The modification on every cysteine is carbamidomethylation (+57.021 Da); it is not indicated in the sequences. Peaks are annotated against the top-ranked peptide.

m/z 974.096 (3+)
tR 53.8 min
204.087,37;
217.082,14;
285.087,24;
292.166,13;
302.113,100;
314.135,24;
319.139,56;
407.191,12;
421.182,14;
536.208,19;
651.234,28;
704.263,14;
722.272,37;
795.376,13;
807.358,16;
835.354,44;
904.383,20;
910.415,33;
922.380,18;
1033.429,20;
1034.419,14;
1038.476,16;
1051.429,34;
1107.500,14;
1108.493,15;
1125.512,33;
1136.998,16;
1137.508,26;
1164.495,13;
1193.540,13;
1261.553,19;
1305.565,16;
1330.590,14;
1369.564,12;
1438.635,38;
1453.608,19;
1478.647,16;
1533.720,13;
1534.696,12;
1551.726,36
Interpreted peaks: [(319.139, "y2 +WN"), (1369.564, "y12"), (292.166, "b2 +YK"), (407.191, "b3 +D"), (910.415, "b8"), (1038.476, "b9 +Q"), (1125.512, "b10 +S"), (1438.635, "b13 +PTD"), (1551.726, "b14 +I"), (1136.998, "b21^2+"), (1193.540, "b22^2+ +L"), (302.113, "y2-NH3"), (1107.500, "b10-H2O"), (1108.493, "b10-NH3"), (1533.720, "b14-H2O"), (1534.696, "b14-NH3"), (217.082, "internal-TD"), (314.135, "internal-PTD"), (421.182, "internal-PGHE"), (536.208, "internal-PGHED"), (651.234, "internal-PGHEDD"), (1137.508, "b21^2+ M+1")]
ID: YKDSTSLDQSPTDIPGHEDDALSEWN (prob. 90%)
Formula: C124H182N32O50 | Intensity explained: 59% | Bond coverage: 10 of 25 | Precursor neutral mass: 2919.266 Da | Cleavage: one end was not made by the enzyme | Order taken from the database: Y1-K2, S4-D8, P11-D13, P15-A21, S23-E24, W25-N26

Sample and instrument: The sample under study is from Ovis aries. Sample details: strain: hair sheep. The enzyme used for digestion was trypsin. Acquisition instrument: Q Exactive Plus.